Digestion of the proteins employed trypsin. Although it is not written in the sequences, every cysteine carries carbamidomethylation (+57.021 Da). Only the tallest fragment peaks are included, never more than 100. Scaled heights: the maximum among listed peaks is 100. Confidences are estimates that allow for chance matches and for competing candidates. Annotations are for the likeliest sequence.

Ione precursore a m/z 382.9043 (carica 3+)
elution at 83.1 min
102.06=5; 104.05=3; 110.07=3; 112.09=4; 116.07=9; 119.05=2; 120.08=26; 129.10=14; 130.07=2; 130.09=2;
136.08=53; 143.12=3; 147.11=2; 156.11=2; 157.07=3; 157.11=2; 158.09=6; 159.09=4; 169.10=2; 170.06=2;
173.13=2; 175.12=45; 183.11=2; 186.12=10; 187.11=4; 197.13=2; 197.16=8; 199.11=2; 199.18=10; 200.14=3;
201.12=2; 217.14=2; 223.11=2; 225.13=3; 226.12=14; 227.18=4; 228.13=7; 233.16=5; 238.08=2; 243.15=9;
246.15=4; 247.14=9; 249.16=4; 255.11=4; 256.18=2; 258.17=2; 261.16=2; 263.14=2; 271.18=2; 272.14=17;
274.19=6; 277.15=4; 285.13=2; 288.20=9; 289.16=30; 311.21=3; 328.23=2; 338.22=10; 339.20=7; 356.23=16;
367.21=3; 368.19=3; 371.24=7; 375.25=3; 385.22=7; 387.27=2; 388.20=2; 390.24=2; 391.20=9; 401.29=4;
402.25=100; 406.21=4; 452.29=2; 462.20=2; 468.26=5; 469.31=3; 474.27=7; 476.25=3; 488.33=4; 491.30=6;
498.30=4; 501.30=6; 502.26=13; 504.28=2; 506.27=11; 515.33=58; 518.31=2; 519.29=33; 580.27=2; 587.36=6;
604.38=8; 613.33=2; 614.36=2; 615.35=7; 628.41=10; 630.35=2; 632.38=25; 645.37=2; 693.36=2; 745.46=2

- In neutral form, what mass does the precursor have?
  M = (m/z − 1.00728) × 3 = 1145.691 Da.

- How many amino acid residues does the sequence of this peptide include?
  9 residues.

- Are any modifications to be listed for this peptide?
  Negative.

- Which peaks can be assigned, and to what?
  175.12 -> y1 +R, 289.16 -> y2 +N, 402.25 -> y3 +L, 515.33 -> y4 +L, 258.17 -> y4²⁺, 628.41 -> y5 +L, 243.15 -> b2 +KN, 356.23 -> b3 +L, 519.29 -> b4 +Y, 632.38 -> b5 +L, 745.46 -> b6 +L, 157.11 -> y1-H2O, 158.09 -> y1-NH3, 272.14 -> y2-NH3, 385.22 -> y3-NH3, 498.30 -> y4-NH3, 225.13 -> b2-H2O, 226.12 -> b2-NH3, 338.22 -> b3-H2O, 339.20 -> b3-NH3, 502.26 -> b4-NH3, 614.36 -> b5-H2O, 615.35 -> b5-NH3, 328.23 -> a3, 491.30 -> a4, 604.38 -> a5, 199.18 -> LL-CO internal, 200.14 -> NL-CO internal, 227.18 -> LL internal, 228.13 -> NL internal, 249.16 -> LY-CO internal, 277.15 -> LY internal, 390.24 -> LYL internal, 391.20 -> NLY internal, 504.28 -> NLYL internal, 112.09 -> imm(R-NH3), 136.08 -> imm(Y)

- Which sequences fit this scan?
  KNLYLLLNR
Est. probability: 99%

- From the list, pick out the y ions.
  y1, y2, y3, y4 and y5.

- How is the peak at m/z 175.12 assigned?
  m/z 175.12: y1, the last residue (R), charge 1+.